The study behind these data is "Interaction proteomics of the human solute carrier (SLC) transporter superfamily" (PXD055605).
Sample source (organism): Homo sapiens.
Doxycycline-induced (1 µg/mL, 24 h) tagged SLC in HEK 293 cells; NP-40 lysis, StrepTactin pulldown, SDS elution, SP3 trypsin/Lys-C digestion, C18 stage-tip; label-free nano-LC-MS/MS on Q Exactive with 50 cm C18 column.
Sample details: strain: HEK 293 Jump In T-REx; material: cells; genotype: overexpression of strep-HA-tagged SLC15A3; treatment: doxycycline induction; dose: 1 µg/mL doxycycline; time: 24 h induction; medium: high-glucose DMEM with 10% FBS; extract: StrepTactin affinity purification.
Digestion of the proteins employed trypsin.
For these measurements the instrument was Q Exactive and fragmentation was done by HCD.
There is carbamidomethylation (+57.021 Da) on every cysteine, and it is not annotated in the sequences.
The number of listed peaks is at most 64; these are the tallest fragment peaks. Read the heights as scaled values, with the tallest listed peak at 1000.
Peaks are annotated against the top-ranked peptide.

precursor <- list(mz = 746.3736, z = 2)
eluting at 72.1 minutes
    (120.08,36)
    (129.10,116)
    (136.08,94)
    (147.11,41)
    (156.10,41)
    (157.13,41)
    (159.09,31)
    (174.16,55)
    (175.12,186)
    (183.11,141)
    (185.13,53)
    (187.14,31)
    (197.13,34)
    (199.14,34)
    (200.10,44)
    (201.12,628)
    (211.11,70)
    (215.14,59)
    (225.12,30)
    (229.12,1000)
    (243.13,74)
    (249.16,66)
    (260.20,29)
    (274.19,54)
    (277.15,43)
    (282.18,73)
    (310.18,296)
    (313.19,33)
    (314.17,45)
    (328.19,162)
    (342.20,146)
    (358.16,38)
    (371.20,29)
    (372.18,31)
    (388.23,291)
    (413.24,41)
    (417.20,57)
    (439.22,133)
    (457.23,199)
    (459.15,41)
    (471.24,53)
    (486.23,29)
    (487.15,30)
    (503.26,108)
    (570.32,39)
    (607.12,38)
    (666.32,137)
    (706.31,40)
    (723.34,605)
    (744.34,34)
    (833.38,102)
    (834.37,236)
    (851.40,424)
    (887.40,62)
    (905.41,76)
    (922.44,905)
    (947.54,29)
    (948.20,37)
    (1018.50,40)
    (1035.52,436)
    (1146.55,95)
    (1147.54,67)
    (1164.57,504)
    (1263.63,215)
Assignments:
- y1 +R, 175.12
- y2 +V, 274.19
- y3 +N, 388.23
- y4 +D, 503.26
- y5 +Y, 666.32
- y6 +G, 723.34
- y7 +Q, 851.40
- y8 +A, 922.44
- y9 +L, 1035.52
- y10 +E, 1164.57
- y11 +V, 1263.63
- b2 +EV, 229.12
- b3 +V, 328.19
- b4 +E, 457.23
- b5 +L, 570.32
- y3-17, 371.20
- y4-17, 486.23
- y6-17, 706.31
- y7-18, 833.38
- y7-17, 834.37
- y7-18(2+), 417.20
- y8-17, 905.41
- y9-17, 1018.50
- y10-18, 1146.55
- y10-17, 1147.54
- b2-18, 211.11
- b3-18, 310.18
- b4-18, 439.22
- a2, 201.12
- int(LA-28), 157.13
- int(LA), 185.13
- int(VV), 199.14
- int(AQ), 200.10
- int(EL-28), 215.14
- int(EL-18), 225.12
- int(EL), 243.13
- int(LAQ), 313.19
- int(ELA), 314.17
- int(VEL), 342.20
- int(VELA), 413.24
- Y immonium, 136.08
Top hit: EVVELAQGYDNVR
Chance of being right: 99%
Elemental formula: C64H102N18O23
Monoisotopic mass: 1490.7365 Da
Mass error: -2.6 ppm
Explained intensity: 87%
Protein: Xylosyltransferase 2 (XYLT2, Q9H1B5)
Location: 276-288
Protein's organism: Homo sapiens